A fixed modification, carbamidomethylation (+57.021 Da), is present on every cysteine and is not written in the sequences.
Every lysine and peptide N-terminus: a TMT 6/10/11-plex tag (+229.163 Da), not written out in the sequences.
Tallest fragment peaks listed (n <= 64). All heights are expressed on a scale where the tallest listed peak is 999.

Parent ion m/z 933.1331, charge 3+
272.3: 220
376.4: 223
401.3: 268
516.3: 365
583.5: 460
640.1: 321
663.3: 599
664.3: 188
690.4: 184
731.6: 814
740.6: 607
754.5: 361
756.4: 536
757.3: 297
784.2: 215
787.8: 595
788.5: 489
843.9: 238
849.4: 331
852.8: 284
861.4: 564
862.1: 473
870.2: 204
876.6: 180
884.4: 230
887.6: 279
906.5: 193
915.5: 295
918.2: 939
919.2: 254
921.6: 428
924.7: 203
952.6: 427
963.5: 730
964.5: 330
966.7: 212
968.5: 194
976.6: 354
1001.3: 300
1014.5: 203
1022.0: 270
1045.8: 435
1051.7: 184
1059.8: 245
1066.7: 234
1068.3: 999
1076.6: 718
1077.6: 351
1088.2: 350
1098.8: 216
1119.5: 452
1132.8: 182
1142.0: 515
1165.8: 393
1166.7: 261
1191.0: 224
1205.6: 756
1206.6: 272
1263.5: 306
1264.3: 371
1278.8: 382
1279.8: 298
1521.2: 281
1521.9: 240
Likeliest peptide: FYSEPVNVLNSLEINDAFDEPR [secure, 99%]
PTMs: only the fixed ones
Formula: C123[13C]4H190N29[15N]O41
Precursor mass error: -1.2 ppm
Matched intensity: 54%
From protein: Apolipoprotein B-100 (Apob, Q7TMA5)
Protein's organism: Rattus norvegicus
Termini: one end was not made by the enzyme
Residues the ladder does not order: F1-E4, P5-V6, N7-V8, N10-S11, D16-A17, P21-R22
Labelled peaks:
272.3: 220 [y2]
376.4: 223 [unknown]
401.3: 268 [y3]
516.3: 365 [y4]
583.5: 460 [unknown]
640.1: 321 [unknown]
663.3: 599 [y5]
664.3: 188 [y5 13C]
690.4: 184 [unknown]
731.6: 814 [b11-H2O++]
740.6: 607 [b11++]
754.5: 361 [unknown]
756.4: 536 [b4]
757.3: 297 [b4 13C]
784.2: 215 [unknown]
787.8: 595 [unknown]
788.5: 489 [unknown]
843.9: 238 [unknown]
849.4: 331 [y7]
852.8: 284 [unknown]
861.4: 564 [b13++]
862.1: 473 [unknown]
870.2: 204 [unknown]
876.6: 180 [unknown]
884.4: 230 [unknown]
887.6: 279 [unknown]
906.5: 193 [unknown]
915.5: 295 [unknown]
918.2: 939 [b14++]
919.2: 254 [unknown]
921.6: 428 [unknown]
924.7: 203 [unknown]
952.6: 427 [b6]
963.5: 730 [y8]
964.5: 330 [y8 13C]
966.7: 212 [unknown]
968.5: 194 [unknown]
976.6: 354 [unknown]
1001.3: 300 [unknown]
1014.5: 203 [unknown]
1022.0: 270 [unknown]
1045.8: 435 [unknown]
1051.7: 184 [unknown]
1059.8: 245 [unknown]
1066.7: 234 [unknown]
1068.3: 999 [b17++]
1076.6: 718 [y9]
1077.6: 351 [y9 13C]
1088.2: 350 [unknown]
1098.8: 216 [unknown]
1119.5: 452 [unknown]
1132.8: 182 [b18-H2O++]
1142.0: 515 [b18++]
1165.8: 393 [b8]
1166.7: 261 [b8 13C]
1191.0: 224 [unknown]
1205.6: 756 [y10]
1206.6: 272 [y10 13C]
1263.5: 306 [b20++]
1264.3: 371 [unknown]
1278.8: 382 [b9]
1279.8: 298 [b9 13C]
1521.2: 281 [unknown]
1521.9: 240 [unknown]

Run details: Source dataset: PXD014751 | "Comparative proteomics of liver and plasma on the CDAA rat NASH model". This sample is of Rattus norvegicus origin. Sample conditions: strain: Han Wistar (RjHan:WI); time: 12 weeks on diet; diet: CDAA and CSAA animals mixed in one TMT plex. Digestion protease: trypsin. How were the spectra acquired? On Orbitrap Fusion Lumos, using CID. Fragment m/z values are accurate only to about 0.5.